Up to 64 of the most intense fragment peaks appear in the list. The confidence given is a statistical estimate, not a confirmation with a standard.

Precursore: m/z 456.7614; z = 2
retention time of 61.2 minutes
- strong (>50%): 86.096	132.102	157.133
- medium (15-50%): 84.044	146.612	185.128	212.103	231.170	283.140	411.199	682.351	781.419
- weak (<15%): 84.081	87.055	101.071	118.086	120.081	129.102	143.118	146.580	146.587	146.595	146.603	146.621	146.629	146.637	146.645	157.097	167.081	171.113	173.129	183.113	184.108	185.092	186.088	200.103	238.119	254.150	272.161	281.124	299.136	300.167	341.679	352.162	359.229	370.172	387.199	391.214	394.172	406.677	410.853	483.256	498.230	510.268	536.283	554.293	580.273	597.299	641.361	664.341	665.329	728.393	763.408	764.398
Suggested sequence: ALSPNAQVL
Assignment confidence: 99%
Molecular formula: C40H69N11O13
Precursor error: +0.7 ppm
Bonds covered: 6 of 8
Source protein: Transducin beta-like protein 2 (TBL2, Q9Y4P3)
Residues: 338-346
Taxon: Homo sapiens
Measured neutral mass: 911.508 Da
Stretches of unproven order: A1-L2, P4-N5
Peak labels: 84.044 -> immonium Q-NH3; 86.096 -> immonium L/I; 87.055 -> immonium N; 101.071 -> immonium Q; 132.102 -> y1; 157.097 -> int. SP-CO; 157.133 -> a2; 167.081 -> int. SP-H2O; 184.108 -> int. PN-CO; 185.092 -> int. SP; 185.128 -> b2; 186.088 -> int. NA; 200.103 -> int. AQ; 212.103 -> int. PN; 231.170 -> y2; 254.150 -> b3-H2O; 272.161 -> b3; 281.124 -> int. SPN-H2O; 283.140 -> int. PNA; 299.136 -> int. SPN; 359.229 -> y3; 370.172 -> int. SPNA; 411.199 -> int. PNAQ; 483.256 -> b5; 510.268 -> int. PNAQV; 536.283 -> b6-H2O; 554.293 -> b6; 641.361 -> y6; 664.341 -> b7-H2O; 665.329 -> b7-NH3; 682.351 -> b7; 728.393 -> y7; 763.408 -> b8-H2O; 764.398 -> b8-NH3; 781.419 -> b8

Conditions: The sample is from Homo sapiens. Recorded for this sample: run type: fraction series; strain: SK-N-MC expressing HLA-A*02:01; material: cells; health: Ewing sarcoma; treatment: interferon gamma; dose: 100 IU/mL; time: 24 h; extract: HLA class I peptides (bb7.2 immunoprecipitation); fraction: 6. Sample preparation did not include digestion with a protease. Instrument = Orbitrap Fusion; fragmentation = HCD.